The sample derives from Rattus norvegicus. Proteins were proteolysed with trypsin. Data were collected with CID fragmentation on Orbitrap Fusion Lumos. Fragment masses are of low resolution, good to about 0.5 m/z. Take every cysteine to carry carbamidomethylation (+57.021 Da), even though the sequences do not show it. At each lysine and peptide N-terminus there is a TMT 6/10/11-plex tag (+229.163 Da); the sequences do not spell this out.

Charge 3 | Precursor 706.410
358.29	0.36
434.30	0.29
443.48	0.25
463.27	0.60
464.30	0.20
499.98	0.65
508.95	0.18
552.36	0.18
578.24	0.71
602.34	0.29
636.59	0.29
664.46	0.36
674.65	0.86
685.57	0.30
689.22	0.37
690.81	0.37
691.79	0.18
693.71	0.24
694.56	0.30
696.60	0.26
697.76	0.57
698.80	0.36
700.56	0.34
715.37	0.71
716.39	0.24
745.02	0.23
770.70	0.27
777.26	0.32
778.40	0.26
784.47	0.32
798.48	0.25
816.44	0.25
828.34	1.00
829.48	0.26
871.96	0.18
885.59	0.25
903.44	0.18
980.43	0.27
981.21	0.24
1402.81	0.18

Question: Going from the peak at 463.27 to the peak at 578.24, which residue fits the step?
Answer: Gap of 114.97 observed, consistent with residue mass 115.03 for aspartate (D).

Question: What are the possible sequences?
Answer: GTTIITSLSSVLHDSK (confident, 99%)

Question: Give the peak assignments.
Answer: y2 463.27, y2 isotope 464.30, b8-H2O++ 499.98, b8++ 508.95, b9++ 552.36, y3 578.24, b4 602.34, b11-H2O++ 636.59, precursor-H2O+++ 700.56, y4 or b5 715.37, b13++ 770.70, b6-H2O 798.48, b6 816.44, y5 828.34, y5 isotope 829.48, b15++ 871.96, b7 903.44, b12 or y11 1402.81

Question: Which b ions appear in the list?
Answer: b4, b6, b7, b8, b9, b13 and b15.